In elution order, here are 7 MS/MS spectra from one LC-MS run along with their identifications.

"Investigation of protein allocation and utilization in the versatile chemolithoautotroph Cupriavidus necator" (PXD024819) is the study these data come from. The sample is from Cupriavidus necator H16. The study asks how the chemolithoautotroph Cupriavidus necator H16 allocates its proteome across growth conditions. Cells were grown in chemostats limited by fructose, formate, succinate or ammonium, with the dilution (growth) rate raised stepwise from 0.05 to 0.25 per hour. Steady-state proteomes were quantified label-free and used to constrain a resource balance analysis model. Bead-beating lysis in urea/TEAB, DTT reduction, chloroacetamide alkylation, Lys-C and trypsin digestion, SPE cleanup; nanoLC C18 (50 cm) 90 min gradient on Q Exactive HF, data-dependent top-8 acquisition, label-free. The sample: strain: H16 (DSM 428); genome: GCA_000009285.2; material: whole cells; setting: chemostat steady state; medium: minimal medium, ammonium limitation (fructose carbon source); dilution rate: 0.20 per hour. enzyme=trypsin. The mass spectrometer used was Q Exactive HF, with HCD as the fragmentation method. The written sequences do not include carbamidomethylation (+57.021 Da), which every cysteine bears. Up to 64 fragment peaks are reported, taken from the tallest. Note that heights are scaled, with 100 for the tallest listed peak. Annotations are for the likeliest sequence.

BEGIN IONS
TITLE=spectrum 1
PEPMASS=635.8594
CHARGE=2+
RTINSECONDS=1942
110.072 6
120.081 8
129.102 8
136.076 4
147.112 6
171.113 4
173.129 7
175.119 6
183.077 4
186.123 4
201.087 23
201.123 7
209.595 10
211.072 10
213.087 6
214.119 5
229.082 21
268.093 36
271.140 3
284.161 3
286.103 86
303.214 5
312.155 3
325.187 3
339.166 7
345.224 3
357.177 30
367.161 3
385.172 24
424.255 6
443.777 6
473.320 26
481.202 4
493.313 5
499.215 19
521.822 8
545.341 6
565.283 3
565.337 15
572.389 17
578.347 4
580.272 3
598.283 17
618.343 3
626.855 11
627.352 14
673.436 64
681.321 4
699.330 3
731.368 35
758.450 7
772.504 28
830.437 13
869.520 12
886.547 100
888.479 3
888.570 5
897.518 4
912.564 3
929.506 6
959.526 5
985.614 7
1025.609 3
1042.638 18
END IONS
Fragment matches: 147.112 [y1 +K] | 303.214 [y2 +R] | 473.320 [y4 +GL] | 572.389 [y5 +V] | 673.436 [y6 +T] | 772.504 [y7 +V] | 886.547 [y8 +N] | 443.777 [y8 2+] | 985.614 [y9 +V] | 493.313 [y9 2+] | 1042.638 [y10 +G] | 521.822 [y10 2+] | 565.337 [y11 2+ +S] | 229.082 [b2 +[+26.0157]-DS] | 286.103 [b3 +G] | 385.172 [b4 +V] | 499.215 [b5 +N] | 598.283 [b6 +V] | 699.330 [b7 +T] | 129.102 [y1-H2O] | 869.520 [y8-NH3] | 1025.609 [y10-NH3] | 211.072 [b2-H2O] | 268.093 [b3-H2O] | 367.161 [b4-H2O] | 481.202 [b5-H2O] | 580.272 [b6-H2O] | 681.321 [b7-H2O] | 201.087 [a2] | 357.177 [a4] | 626.855 [precursor-H2O 2+] | 627.352 [precursor-NH3 2+] | 171.113 [int. GL] | 173.129 [int. VT-CO] | 186.123 [int. VN-CO] | 201.123 [int. VT] | 214.119 [int. VN] | 271.140 [int. GVN]
Sequences that fit:
1. [+26.0157]-DSGVNVTVGLRK	85%
Modified residues: an acetaldehyde adduct on the N-terminus
Precursor error: +0.1 ppm
Cleavages seen: 10 of 11
Species: Cupriavidus necator

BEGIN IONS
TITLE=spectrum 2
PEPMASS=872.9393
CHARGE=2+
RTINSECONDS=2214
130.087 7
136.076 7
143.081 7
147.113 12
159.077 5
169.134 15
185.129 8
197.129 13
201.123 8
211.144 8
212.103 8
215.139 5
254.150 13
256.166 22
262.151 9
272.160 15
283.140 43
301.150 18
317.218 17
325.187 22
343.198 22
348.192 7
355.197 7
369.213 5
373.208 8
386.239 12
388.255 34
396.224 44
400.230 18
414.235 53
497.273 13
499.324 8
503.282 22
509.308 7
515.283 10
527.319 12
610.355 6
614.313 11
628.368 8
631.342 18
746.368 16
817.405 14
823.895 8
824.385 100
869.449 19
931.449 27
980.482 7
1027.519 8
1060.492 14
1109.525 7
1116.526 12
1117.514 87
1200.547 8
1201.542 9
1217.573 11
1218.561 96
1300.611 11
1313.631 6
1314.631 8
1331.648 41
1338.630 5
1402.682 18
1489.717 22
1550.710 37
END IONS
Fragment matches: 147.113 [y1 +K] | 317.218 [y3 +GI] | 388.255 [y4 +A] | 503.282 [y5 +N[+0.9840]] | 631.342 [y6 +Q] | 746.368 [y7 +D] | 817.405 [y8 +A] | 931.449 [y9 +N] | 1060.492 [y10 +E] | 1117.514 [y11 +G] | 1218.561 [y12 +T] | 1331.648 [y13 +L] | 1402.682 [y14 +A] | 1489.717 [y15 +S] | 143.081 [b2 +AA] | 256.166 [b3 +I] | 343.198 [b4 +S] | 414.235 [b5 +A] | 527.319 [b6 +L] | 628.368 [b7 +T] | 130.087 [y1-NH3] | 614.313 [y6-NH3] | 1200.547 [y12-H2O] | 1201.542 [y12-NH3] | 1313.631 [y13-H2O] | 325.187 [b4-H2O] | 396.224 [b5-H2O] | 509.308 [b6-H2O] | 610.355 [b7-H2O] | 386.239 [a5] | 499.324 [a6] | 159.077 [int. SA] | 185.129 [int. AI] | 197.129 [int. LT-H2O] | 201.123 [int. IS] | 215.139 [int. LT] | 254.150 [int. AIS-H2O] | 272.160 [int. AIS] | 373.208 [int. SALT] | 1314.631 [y13-H2O isotope]
Sequences that fit:
1. AAISALTGENADQN[+0.9840]AGIK	99%
Modified residues: deamidation on N14
Formula: C72H121N21O29
Precursor error: +0.1 ppm
Cleavages seen: 15 of 17
Species: Cupriavidus necator

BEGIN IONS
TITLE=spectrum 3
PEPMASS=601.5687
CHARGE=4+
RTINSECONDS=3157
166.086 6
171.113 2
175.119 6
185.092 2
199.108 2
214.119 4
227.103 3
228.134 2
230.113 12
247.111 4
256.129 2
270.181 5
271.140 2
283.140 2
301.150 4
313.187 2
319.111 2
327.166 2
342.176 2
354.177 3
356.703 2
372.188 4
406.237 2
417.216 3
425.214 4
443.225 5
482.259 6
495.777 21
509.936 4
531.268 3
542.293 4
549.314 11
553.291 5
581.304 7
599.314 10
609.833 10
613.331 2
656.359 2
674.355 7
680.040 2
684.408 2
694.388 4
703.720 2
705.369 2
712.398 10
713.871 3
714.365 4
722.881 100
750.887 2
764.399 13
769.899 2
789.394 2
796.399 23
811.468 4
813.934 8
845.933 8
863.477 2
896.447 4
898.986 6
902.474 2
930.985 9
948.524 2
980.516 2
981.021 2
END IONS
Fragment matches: 175.119 [y1 +R] | 549.314 [y5] | 495.777 [y9 2+] | 553.291 [y10 2+ +D] | 609.833 [y11 2+ +L] | 674.355 [y12 2+ +E] | 722.881 [y13 2+ +P] | 482.259 [y13 3+] | 796.399 [y14 2+ +M[+15.9949]] | 531.268 [y14 3+] | 845.933 [y15 2+ +V] | 902.474 [y16 2+ +L] | 930.985 [y17 2+ +G] | 980.516 [y18 2+ +V] | 230.113 [b3 +TGA] | 301.150 [b4 +A] | 372.188 [b5 +A] | 443.225 [b6 +A] | 542.293 [b7 +V] | 599.314 [b8 +G] | 712.398 [b9 +L] | 811.468 [b10 +V] | 713.871 [y13-H2O 2+] | 714.365 [y13-NH3 2+] | 764.399 [y14-CH4SO 2+] | 813.934 [y15-CH4SO 2+] | 898.986 [y17-CH4SO 2+] | 948.524 [y18-CH4SO 2+] | 283.140 [b4-H2O] | 354.177 [b5-H2O] | 425.214 [b6-H2O] | 581.304 [b8-H2O] | 694.388 [b9-H2O] | 684.408 [a9] | 171.113 [int. AV] | 199.108 [int. PE-CO] | 214.119 [int. AAA] | 227.103 [int. PE] | 228.134 [int. AVG] | 247.111 [int. VM[+15.9949]] | 270.181 [int. VGL] | 271.140 [int. GAAA] | 313.187 [int. AAAV] | 417.216 [int. GLVM[+15.9949]] | 981.021 [y18 2+ isotope]
Sequences that fit:
1. TGAAAAVGLVM[+15.9949]PELDGRLDGFAVR at M+1	99%
Modified residues: oxidation on M11
Formula: C104H172N30O33S
Cleavages seen: 15 of 23

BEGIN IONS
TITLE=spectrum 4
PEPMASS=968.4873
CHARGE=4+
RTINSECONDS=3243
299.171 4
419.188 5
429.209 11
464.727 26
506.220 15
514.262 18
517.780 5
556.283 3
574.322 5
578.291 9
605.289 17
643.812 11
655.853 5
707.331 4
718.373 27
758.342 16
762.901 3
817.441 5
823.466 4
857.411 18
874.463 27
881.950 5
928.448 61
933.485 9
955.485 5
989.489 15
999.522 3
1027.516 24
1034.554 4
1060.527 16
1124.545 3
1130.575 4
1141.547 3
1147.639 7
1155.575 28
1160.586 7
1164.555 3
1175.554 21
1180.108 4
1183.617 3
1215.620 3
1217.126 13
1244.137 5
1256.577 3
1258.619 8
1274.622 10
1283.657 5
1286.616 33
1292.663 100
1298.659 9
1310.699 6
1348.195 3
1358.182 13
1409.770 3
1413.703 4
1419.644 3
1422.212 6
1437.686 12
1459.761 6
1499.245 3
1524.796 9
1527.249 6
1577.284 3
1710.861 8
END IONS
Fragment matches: 419.188 [y3 +DER] | 506.220 [y4 +S] | 605.289 [y5 +V] | 718.373 [y6 +L] | 817.441 [y7 +V] | 874.463 [y8 +G] | 989.489 [y9 +D] | 1060.527 [y10 +A] | 1175.554 [y11 +D] | 1274.622 [y12 +V] | 1437.686 [y13 +Y] | 1130.575 [y20 2+] | 1180.108 [y21 2+ +V] | 1215.620 [y22 2+ +A] | 1244.137 [y23 2+ +G] | 1292.663 [y24 2+ +P] | 1358.182 [y25 2+ +M] | 1422.212 [y26 2+ +Q] | 556.283 [b5] | 758.342 [b7 +SD] | 857.411 [b8 +V] | 429.209 [b8 2+] | 928.448 [b9 +A] | 464.727 [b9 2+] | 1027.516 [b10 +V] | 514.262 [b10 2+] | 1155.575 [b11 +Q] | 578.291 [b11 2+] | 1286.616 [b12 +M] | 643.812 [b12 2+] | 933.485 [b18 2+] | 1160.586 [b22 2+] | 1217.126 [b23 2+ +I] | 1298.659 [b24 2+ +Y] | 1348.195 [b25 2+ +V] | 1527.249 [b29 2+] | 1283.657 [y24-H2O 2+] | 1413.703 [y26-NH3 2+] | 999.522 [a10] | 1258.619 [a12] | 299.171 [int. AVQ]
Sequences that fit:
1. RNVGESDVAVQMPGAVVRPGNWIYVDADGVLVSDER at M+1	99%
Modified residues: none
Formula: C167H265N49O55S
Cleavages seen: 24 of 35
Species: Cupriavidus necator

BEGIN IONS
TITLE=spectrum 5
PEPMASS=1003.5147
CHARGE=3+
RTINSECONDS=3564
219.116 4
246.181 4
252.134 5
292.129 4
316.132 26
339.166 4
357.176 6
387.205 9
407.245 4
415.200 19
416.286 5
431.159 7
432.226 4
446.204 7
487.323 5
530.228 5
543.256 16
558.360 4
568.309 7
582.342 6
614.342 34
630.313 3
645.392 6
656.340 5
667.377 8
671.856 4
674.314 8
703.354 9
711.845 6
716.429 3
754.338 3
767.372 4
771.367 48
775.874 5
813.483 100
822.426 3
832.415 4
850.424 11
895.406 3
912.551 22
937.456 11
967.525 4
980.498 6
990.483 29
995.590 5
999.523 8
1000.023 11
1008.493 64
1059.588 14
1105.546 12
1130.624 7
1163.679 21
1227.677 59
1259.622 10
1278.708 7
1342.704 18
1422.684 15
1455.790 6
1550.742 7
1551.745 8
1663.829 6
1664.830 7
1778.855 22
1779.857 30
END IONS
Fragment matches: 246.181 [y2 +VK] | 416.286 [y4 +GL] | 487.323 [y5 +A] | 558.360 [y6 +A] | 645.392 [y7 +S] | 716.429 [y8 +A] | 813.483 [y9 +P] | 407.245 [y9 2+] | 912.551 [y10 +V] | 1059.588 [y11 +M[+15.9949]] | 1130.624 [y12 +A] | 1227.677 [y13 +P] | 614.342 [y13 2+] | 1342.704 [y14 +D] | 671.856 [y14 2+] | 1455.790 [y15 +L] | 999.523 [y20 2+] | 703.354 [b6] | 850.424 [b7 +F] | 937.456 [b8 +S] | 1008.493 [b9 +A] | 1105.546 [b10 +P] | 1259.622 [b12 +PG] | 630.313 [b12 2+] | 1422.684 [b13 +Y] | 711.845 [b13 2+] | 1550.742 [b14 +Q] | 775.874 [b14 2+] | 1663.829 [b15 +L] | 832.415 [b15 2+] | 1778.855 [b16 +D] | 995.590 [y11-CH4SO] | 1163.679 [y13-CH4SO] | 582.342 [y13-CH4SO 2+] | 1278.708 [y14-CH4SO] | 967.525 [y20-CH4SO 2+] | 990.483 [b9-H2O] | 822.426 [a7] | 980.498 [a9] | 252.134 [int. PPG] | 292.129 [int. YQ] | 316.132 [int. PAM[+15.9949]] | 357.176 [int. QLD] | 415.200 [int. PPGY] | 431.159 [int. DPAM[+15.9949]] | 446.204 [int. PGYQ] | 543.256 [int. PPGYQ] | 656.340 [int. PPGYQL] | 674.314 [int. PGYQLD] | 1000.023 [y20 2+ isotope] | 1551.745 [b14 isotope] | 1664.830 [b15 isotope] | 1779.857 [b16 isotope]
Sequences that fit:
1. LGFTFHFSAPPGYQLDPAM[+15.9949]VPASAAGLVK at M+3	99%
Modified residues: oxidation on M19
Formula: C141H209N33O38S
Cleavages seen: 20 of 28
Species: Cupriavidus necator

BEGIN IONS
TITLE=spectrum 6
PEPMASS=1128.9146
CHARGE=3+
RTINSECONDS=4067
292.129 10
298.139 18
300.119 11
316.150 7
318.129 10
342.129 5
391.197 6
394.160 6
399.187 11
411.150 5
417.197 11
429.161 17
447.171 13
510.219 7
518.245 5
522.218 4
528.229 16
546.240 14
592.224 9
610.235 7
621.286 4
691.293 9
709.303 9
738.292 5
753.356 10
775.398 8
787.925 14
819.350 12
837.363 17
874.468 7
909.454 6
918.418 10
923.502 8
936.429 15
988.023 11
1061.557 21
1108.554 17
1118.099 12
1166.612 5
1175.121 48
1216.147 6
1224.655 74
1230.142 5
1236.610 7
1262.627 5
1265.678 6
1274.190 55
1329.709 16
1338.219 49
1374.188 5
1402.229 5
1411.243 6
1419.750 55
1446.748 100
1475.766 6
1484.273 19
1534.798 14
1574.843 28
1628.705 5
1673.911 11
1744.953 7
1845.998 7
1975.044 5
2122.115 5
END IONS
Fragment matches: 753.356 [y6] | 909.454 [y7 +R] | 1108.554 [y10 +GAA] | 1236.610 [y11 +Q] | 1446.748 [y13 +PL] | 1574.843 [y14 +K] | 787.925 [y14 2+] | 1673.911 [y15 +V] | 1744.953 [y16 +A] | 1845.998 [y17 +T] | 923.502 [y17 2+] | 1975.044 [y18 +E] | 988.023 [y18 2+] | 2122.115 [y19 +F] | 1061.557 [y19 2+] | 1118.099 [y20 2+ +L] | 1175.121 [y21 2+ +N] | 1224.655 [y22 2+ +V] | 1274.190 [y23 2+ +V] | 1338.219 [y24 2+ +Q] | 1419.750 [y25 2+ +Y] | 1484.273 [y26 2+ +E] | 1534.798 [y27 2+ +T] | 316.150 [b3 +VSE] | 417.197 [b4 +T] | 546.240 [b5 +E] | 709.303 [b6 +Y] | 837.363 [b7 +Q] | 936.429 [b8 +V] | 1262.627 [b11 +VNL] | 1166.612 [y21-NH3 2+] | 1216.147 [y22-NH3 2+] | 1265.678 [y23-NH3 2+] | 1329.709 [y24-NH3 2+] | 1411.243 [y25-NH3 2+] | 1475.766 [y26-NH3 2+] | 298.139 [b3-H2O] | 399.187 [b4-H2O] | 528.229 [b5-H2O] | 691.293 [b6-H2O] | 819.350 [b7-H2O] | 918.418 [b8-H2O] | 518.245 [a5] | 292.129 [int. YQ] | 300.119 [int. SET-H2O] | 318.129 [int. SET] | 391.197 [int. YQV] | 394.160 [int. TEY] | 447.171 [int. SETE] | 522.218 [int. TEYQ]
Sequences that fit:
1. VSETEYQVVNLFETAVKPLQGAARPSQFQF at M+1	99%
Modified residues: none
Formula: C154H235N39O47
Cleavages seen: 19 of 29

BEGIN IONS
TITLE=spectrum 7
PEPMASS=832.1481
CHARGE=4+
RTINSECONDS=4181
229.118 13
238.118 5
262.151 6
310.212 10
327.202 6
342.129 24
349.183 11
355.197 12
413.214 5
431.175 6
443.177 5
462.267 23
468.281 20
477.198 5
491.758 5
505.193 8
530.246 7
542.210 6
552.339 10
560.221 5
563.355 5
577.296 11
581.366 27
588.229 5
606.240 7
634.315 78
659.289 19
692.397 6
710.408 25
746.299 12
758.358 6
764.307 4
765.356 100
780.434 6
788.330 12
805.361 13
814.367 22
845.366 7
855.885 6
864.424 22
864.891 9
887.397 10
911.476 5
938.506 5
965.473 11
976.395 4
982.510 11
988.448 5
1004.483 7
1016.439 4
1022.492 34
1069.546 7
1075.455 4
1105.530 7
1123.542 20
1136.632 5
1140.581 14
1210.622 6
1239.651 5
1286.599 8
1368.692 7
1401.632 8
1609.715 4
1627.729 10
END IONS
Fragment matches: 262.151 [y2 +SR] | 349.183 [y3 +S] | 462.267 [y4 +L] | 577.296 [y5 +D] | 634.315 [y6 +G] | 765.356 [y7 +M] | 864.424 [y8 +V] | 965.473 [y9 +T] | 1022.492 [y10 +G] | 1123.542 [y11 +T] | 1286.599 [y12 +Y] | 1401.632 [y13 +D] | 1627.729 [y15 +PE] | 814.367 [y15 2+] | 864.891 [y16 2+ +T] | 355.197 [b4] | 468.281 [b5 +L] | 581.366 [b6 +L] | 710.408 [b7 +E] | 938.506 [b9 +PM] | 1069.546 [b10 +M] | 1140.581 [b11 +A] | 1239.651 [b12 +V] | 1368.692 [b13 +E] | 1004.483 [y10-H2O] | 1105.530 [y11-H2O] | 1609.715 [y15-H2O] | 805.361 [y15-H2O 2+] | 855.885 [y16-H2O 2+] | 238.118 [b3-H2O] | 563.355 [b6-H2O] | 692.397 [b7-H2O] | 327.202 [a4] | 229.118 [int. VE] | 310.212 [int. PVL] | 342.129 [int. PED] | 431.175 [int. PMMA] | 443.177 [int. TPED] | 505.193 [int. PEDY] | 530.246 [int. PMMAV] | 552.339 [int. PVLLE] | 606.240 [int. PEDYT] | 659.289 [int. PMMAVE]
Sequences that fit:
1. ASPVLLEPMMAVEVETPEDYTGTVMGDLSSR at M+1	99%
Modified residues: none
Formula: C142H230N34O51S3
Cleavages seen: 23 of 30
Species: Cupriavidus necator